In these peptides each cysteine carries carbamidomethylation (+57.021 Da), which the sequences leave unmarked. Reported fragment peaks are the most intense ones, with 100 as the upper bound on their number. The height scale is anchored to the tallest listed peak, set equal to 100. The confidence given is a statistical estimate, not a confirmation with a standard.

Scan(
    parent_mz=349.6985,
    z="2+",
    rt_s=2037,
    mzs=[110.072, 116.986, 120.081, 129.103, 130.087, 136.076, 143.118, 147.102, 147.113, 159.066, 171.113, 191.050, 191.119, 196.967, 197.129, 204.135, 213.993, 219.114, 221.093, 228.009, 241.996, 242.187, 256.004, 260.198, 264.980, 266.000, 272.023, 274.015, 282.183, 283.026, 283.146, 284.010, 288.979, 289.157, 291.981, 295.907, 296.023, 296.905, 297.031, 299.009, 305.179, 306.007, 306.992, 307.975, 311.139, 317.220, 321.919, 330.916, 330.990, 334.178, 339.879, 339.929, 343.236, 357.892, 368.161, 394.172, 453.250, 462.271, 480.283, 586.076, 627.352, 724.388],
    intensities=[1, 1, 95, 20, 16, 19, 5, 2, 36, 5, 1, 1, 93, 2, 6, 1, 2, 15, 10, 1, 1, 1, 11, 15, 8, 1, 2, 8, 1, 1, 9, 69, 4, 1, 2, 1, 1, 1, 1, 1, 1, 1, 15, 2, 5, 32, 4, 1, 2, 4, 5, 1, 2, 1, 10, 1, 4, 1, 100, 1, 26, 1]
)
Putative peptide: AFYGIK
Assignment confidence: 65%
Other candidates: AFYGLK, probability 35%
The sequence fits with Ile and with Leu.
Precursor neutral mass: 697.382 Da
Annotation, assuming the first: y4 480.283, immonium F 120.081, a2 191.119, y1 147.113, y3 317.220, y5 627.352, y1-H2O 129.103, immonium Y 136.076, y1-NH3 130.087, y2 260.198, b2 219.114, internal FYG 368.161, internal YG 221.093, internal FY-CO 283.146, internal GI-CO 143.118, internal FY 311.139, internal YGI 334.178, y4-H2O 462.271, y2-H2O 242.187, internal GI 171.113

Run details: The sample originates from Homo sapiens. The proteins were cleaved with trypsin. For these spectra the fragmentation method was HCD.